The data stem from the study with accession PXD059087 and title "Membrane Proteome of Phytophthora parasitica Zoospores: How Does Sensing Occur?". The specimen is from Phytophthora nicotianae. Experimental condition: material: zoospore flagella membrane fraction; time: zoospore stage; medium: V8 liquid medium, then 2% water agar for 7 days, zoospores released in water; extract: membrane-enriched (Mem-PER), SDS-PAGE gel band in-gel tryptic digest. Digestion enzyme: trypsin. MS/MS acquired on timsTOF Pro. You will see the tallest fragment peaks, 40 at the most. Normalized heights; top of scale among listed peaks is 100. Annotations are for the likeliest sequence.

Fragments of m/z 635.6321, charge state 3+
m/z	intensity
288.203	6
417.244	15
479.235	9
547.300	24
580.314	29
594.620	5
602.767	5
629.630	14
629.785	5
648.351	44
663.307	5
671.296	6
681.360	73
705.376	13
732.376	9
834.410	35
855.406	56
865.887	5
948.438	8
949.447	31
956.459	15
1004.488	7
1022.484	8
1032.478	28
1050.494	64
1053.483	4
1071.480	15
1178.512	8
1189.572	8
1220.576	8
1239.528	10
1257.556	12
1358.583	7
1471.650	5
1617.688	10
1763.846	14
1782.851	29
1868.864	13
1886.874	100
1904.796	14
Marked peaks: y2 +IR = 288.203, y3 +E = 417.244, y4 +Y = 580.314, y5 +T = 681.360, y6 +C(pam) = 855.406, y7 +T = 956.459, y8 +D = 1071.480, y10 +GE = 1257.556, y11 +T = 1358.583, y12 +L = 1471.650, b4 = 547.300, b5 +T = 648.351, b6 +G = 705.376, b7 +E = 834.410, b8 +D = 949.447, b9 +T = 1050.494, b13 = 1617.688, b14²⁺ +I = 865.887, y8-H2O = 1053.483, y10-H2O = 1239.528, y11-NH3²⁺ = 671.296, b9-H2O = 1032.478, prec-H2O³⁺ = 629.630
Interpretation: RNYLTGEDTC(pam)TYEIR 90%
Molecular formula: C80H125N23O29S; Precursor mass error: +0.5 ppm; Measured neutral mass: 1903.874 Da